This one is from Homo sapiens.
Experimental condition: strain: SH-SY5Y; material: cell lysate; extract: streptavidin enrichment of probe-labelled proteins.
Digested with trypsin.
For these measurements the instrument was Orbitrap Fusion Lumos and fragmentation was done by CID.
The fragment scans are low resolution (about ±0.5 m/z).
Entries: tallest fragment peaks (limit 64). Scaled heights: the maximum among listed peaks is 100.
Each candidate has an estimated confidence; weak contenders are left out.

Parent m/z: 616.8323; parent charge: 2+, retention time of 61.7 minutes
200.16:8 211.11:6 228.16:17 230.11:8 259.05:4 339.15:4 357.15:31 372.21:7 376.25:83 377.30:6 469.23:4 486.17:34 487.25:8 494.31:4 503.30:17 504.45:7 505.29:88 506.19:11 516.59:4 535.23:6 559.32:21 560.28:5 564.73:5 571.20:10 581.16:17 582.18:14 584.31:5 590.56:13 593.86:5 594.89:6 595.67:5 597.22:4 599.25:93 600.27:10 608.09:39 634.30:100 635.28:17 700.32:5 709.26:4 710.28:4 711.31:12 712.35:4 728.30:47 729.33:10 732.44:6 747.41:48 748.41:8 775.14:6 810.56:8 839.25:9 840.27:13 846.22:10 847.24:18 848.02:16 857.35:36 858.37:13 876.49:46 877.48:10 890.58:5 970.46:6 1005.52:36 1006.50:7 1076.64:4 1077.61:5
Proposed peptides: {"NLEELEEK(tmt)": 0.99}
Formula: C50[13C]4H90N11[15N]O20
Precursor error: +0.1 ppm
Share of listed intensity explained: 78%
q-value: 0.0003
From protein: Ras GTPase-activating protein-binding protein 2 (G3BP2, Q9UN86)
Protein positions: 217-224
Protein's organism: Homo sapiens
Neutral mass: 1231.650 Da
Peak labels: 200.16 a2 | 211.11 b2-NH3 | 228.16 b2 | 339.15 b3-H2O | 357.15 b3 | 376.25 y1 | 377.30 y1 M+1 | 469.23 b4-NH3 | 486.17 b4 | 503.30 y6^2 | 505.29 y2 | 506.19 y2 M+1 | 599.25 b5 | 600.27 b5 M+1 | 608.09 precursor-H2O^2 | 634.30 y3 | 635.28 y3 M+1 | 700.32 a6 | 710.28 b6-H2O | 711.31 b6-NH3 | 712.35 b6-NH3 M+1 | 728.30 b6 | 729.33 b6 M+1 | 747.41 y4 | 748.41 y4 M+1 | 839.25 b7-H2O | 840.27 b7-NH3 | 857.35 b7 | 858.37 b7 M+1 | 876.49 y5 | 877.48 y5 M+1 | 1005.52 y6 | 1006.50 y6 M+1